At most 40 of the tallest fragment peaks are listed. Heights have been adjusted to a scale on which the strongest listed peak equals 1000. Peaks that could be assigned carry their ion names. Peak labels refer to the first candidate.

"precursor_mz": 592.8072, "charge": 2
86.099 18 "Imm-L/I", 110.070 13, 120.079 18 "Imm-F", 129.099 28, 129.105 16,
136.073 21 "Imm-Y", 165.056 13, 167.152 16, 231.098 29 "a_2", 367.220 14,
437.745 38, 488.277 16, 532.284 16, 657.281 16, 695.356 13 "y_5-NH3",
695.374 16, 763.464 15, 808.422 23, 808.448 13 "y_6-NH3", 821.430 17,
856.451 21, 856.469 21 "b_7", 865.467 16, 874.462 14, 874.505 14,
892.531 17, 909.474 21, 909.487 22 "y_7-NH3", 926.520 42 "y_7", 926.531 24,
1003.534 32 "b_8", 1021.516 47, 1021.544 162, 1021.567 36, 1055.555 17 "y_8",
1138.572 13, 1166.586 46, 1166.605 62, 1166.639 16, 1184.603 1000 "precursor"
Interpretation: EETLRARFY
ID confidence: high
Alternative assignments: nothing close
Modified residues: none
Formula: C53H81N15O16
Theoretical neutral mass: 1183.5986 Da
Precursor error: +1.1 ppm
Matched intensity: 62%
Backbone bonds with an ion: 4 of 8
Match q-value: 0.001
From protein: MICOS complex subunit MIC60 (IMMT, Q16891)
Location: 628-636
Taxon: Homo sapiens
Neutral mass: 1183.600 Da
Order not fixed by the main ion series: T3-R7

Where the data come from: Organism: Homo sapiens. The study asks whether the peptide-editing chaperone tapasin focuses the MHC class I peptide repertoire toward high-affinity ligands. MHC class I peptides were eluted from 721.220 cells engineered to express tapasin and one of three closely related allomorphs: HLA-B*44:02 (tapasin dependent), HLA-B*44:05 (tapasin independent) or HLA-B*44:05 W147A (tapasin dependent). The peptides of each line were fractionated into pools and analysed by mass spectrometry. Non-denaturing cell lysis, MHC class I immunoaffinity purification with pan-HLA class I antibody W6/32, acid elution of peptides, fractionation into 9 peptide pools per line; DDA on a SCIEX TripleTOF 5600+. Sample details: strain: LCL 721.220; material: B-lymphoblast cell line; genotype: HLA-B*44:02 with tapasin; extract: MHC class I immunoaffinity purified peptides, acid eluted; fraction: 6. Was there a digestion step? No, the peptides were measured without protease treatment. Mass spectrometer: TripleTOF 5600.